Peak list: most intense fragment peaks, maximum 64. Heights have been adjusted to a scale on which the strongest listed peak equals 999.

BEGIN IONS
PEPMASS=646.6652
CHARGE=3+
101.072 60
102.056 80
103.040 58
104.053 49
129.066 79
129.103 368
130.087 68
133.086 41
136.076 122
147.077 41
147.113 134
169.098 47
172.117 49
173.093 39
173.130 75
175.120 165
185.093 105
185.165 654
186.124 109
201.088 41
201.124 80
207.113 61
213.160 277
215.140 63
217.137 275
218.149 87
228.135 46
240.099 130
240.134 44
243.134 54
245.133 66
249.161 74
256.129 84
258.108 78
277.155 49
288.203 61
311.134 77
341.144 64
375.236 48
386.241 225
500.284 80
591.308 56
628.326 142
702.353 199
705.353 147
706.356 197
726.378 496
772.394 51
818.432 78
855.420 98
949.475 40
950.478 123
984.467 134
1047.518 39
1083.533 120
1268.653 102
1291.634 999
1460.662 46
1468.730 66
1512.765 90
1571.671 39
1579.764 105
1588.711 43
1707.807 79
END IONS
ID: VLEQAEGKVEEPENPAAK (secure)
Mods: none
Elemental formula: C83H136N22O31
Calculated mass: 1936.9742 Da
Precursor mass error: -0.2 ppm
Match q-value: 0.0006
From protein: Chromodomain-helicase-DNA-binding protein 7 (CHD7, Q9P2D1)
Species: Homo sapiens
Precursor neutral mass: 1936.974 Da
Residues whose order the peaks leave open: V1-L2, E3-Q4, A5-E6, G7-K8, P12-E13, P15-A16
Peak identities: 101.072 (imm. Q), 102.056 (imm. E), 129.103 (y1-H2O), 130.087 (y1-NH3), 147.113 (y1), 169.098 (PA internal), 173.093 (AE-CO internal), 185.165 (a2), 186.124 (GK internal), 201.088 (AE internal), 201.124 (y2-NH3), 213.160 (b2), 215.140 (LE-CO internal), 218.149 (y2), 240.099 (EQ-H2O internal), 240.134 (PAA internal), 243.134 (LE internal), 258.108 (EQ internal), 341.144 (PEN internal), 386.241 (y4), 500.284 (y5), 726.378 (y7), 855.420 (y8), 984.467 (y9), 1083.533 (y10), 1268.653 (y12), 1468.730 (y14), 1579.764 (y15-NH3), 1707.807 (y16-H2O)

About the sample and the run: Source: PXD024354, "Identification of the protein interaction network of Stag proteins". Organism: Homo sapiens. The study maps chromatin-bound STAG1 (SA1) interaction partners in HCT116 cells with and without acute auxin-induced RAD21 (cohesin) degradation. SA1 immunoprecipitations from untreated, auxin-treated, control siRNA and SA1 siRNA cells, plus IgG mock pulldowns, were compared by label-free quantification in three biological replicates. Recorded for this sample: strain: HCT116 RAD21-mAID-mClover OsTIR1; material: chromatin-bound protein immunoprecipitate. Proteins were digested with trypsin. Measured on Q Exactive. Where isotope peaks gave a fragment's charge, it was converted to its singly charged m/z.